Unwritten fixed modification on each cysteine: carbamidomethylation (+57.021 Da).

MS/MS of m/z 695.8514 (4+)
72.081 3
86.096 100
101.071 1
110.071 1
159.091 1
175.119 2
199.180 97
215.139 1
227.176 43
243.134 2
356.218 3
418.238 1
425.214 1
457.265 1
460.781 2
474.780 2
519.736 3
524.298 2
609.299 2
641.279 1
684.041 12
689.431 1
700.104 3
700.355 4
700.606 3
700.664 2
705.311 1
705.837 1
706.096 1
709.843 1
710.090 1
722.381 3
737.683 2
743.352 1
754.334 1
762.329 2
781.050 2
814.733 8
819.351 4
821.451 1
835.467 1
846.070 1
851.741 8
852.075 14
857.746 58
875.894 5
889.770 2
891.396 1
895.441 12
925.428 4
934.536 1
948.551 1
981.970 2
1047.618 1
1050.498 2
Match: no reliable match

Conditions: The proteins underwent trypsin digestion. Dissociation method: CID.